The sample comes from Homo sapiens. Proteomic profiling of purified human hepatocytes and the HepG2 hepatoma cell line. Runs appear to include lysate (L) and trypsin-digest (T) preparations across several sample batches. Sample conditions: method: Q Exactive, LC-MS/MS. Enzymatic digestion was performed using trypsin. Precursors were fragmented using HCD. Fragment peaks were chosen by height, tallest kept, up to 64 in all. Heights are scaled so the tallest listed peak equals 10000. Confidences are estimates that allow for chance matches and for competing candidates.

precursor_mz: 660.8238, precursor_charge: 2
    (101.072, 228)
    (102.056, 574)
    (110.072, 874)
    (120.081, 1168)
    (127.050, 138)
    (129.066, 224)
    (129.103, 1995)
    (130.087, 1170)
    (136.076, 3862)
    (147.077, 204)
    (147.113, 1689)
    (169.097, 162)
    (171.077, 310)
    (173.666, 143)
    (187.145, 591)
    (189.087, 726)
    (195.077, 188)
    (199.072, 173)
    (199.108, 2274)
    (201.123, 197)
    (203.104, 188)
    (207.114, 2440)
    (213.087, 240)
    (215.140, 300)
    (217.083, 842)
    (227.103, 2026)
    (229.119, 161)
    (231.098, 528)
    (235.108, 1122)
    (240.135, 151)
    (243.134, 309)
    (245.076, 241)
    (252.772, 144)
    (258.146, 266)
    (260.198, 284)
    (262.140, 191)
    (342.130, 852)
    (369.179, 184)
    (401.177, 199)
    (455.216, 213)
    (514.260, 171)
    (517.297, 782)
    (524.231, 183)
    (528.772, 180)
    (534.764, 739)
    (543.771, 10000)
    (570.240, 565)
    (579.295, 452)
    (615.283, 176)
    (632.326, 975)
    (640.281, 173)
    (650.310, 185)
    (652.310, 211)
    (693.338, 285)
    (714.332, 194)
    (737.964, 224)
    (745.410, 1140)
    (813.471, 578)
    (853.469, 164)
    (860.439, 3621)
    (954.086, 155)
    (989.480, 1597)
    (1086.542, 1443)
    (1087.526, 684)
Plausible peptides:
1. YAPEN[+0.9840]LDEQIK: firm
Modified residues: deamidation on N5
Molecular formula: C58H89N13O22
Monoisotopic mass: 1319.6245 Da
Mass error: +6.5 ppm
Share of listed intensity explained: 80%
Bond coverage: 9 of 10
From protein: Complex I assembly factor ACAD9, mitochondrial (ACAD9, Q9H845)
Residues: 589-599
Measured neutral mass: 1319.633 Da
Ions assigned:
| m/z | ion |
|---|---|
| 147.113 | y1 |
| 260.198 | y2 |
| 517.297 | y4 |
| 632.326 | y5 |
| 745.410 | y6 |
| 860.439 | y7 |
| 989.480 | y8 |
| 1086.542 | y9 |
| 543.771 | y9++ |
| 579.295 | y10++ |
| 235.108 | b2 |
| 129.103 | y1-H2O |
| 130.087 | y1-NH3 |
| 534.764 | y9-H2O++ |
| 207.114 | a2 |
| 652.310 | parent-NH3++ |
| 169.097 | int. AP |
| 199.108 | int. PE-CO |
| 201.123 | int. N[+0.9840]L-CO |
| 217.083 | int. EN[+0.9840]-CO |
| 227.103 | int. PE |
| 229.119 | int. N[+0.9840]L |
| 245.076 | int. EN[+0.9840] |
| 342.130 | int. PEN[+0.9840] |
| 455.216 | int. PEN[+0.9840]L |
| 570.240 | int. PEN[+0.9840]LD |
| 101.072 | immonium Q |
| 102.056 | immonium E |
| 136.076 | immonium Y |